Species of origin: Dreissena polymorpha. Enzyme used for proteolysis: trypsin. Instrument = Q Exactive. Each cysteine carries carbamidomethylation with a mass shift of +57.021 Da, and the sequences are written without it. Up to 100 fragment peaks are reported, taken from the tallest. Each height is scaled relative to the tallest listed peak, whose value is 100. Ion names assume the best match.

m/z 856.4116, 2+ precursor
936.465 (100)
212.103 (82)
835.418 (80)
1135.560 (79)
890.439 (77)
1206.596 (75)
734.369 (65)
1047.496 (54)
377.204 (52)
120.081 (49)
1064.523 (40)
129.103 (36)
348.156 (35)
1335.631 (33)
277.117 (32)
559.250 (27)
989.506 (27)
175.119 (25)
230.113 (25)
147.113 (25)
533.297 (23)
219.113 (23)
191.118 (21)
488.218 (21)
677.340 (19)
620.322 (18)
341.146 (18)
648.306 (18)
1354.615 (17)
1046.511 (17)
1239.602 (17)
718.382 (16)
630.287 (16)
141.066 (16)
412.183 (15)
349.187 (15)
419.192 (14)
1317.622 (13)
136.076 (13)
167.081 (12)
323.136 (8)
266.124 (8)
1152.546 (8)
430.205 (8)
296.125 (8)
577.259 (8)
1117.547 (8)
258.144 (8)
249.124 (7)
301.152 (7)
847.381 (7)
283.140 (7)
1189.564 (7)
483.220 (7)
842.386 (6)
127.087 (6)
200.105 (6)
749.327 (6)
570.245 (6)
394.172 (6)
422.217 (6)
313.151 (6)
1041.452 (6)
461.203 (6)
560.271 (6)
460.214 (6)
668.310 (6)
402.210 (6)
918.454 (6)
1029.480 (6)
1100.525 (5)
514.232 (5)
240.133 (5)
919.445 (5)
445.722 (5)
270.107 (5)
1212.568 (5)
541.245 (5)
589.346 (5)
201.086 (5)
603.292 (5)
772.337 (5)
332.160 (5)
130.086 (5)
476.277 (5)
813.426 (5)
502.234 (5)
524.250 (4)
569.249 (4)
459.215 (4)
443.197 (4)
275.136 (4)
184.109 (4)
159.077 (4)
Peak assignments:
mz,ion
120.081,imm(F)
129.103,y1-H2O
130.086,y1-NH3
141.066,b2-H2O
147.113,y1
159.077,b2
191.118,int. AF-CO
200.105,int. AQ
201.086,int. EA
212.103,b3-H2O
219.113,int. AF
230.113,b3
249.124,int. FE-CO
258.144,y2-H2O
277.117,int. FE
283.140,int. AQT-H2O
301.152,int. AQT
348.156,int. AFE
377.204,y3
419.192,int. AFEA
460.214,y10-NH3++
476.277,y4
488.218,b5-H2O
524.250,y11-NH3++
533.297,y5
559.250,b6-H2O
577.259,b6
603.292,y6-NH3
620.322,y6
630.287,b7-H2O
648.306,b7
668.310,y14++
677.340,y7
734.369,y8
835.418,y9
918.454,y10-H2O
919.445,y10-NH3
936.465,y10
1046.511,y11-H2O
1047.496,y11-NH3
1064.523,y11
1117.547,y12-H2O
1135.560,y12
1189.564,y13-NH3
1206.596,y13
1317.622,b15-H2O
1335.631,b15
Suggested sequence: GTAFEAAQTTGGSGVTEK
Conf.: 0.99
Modified residues: none | Formula: C71H114N20O29 | Error: +1.5 ppm | Bond coverage: 15 of 17 | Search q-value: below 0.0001 | Order not shown by the fragments: G1-T2, T16-E17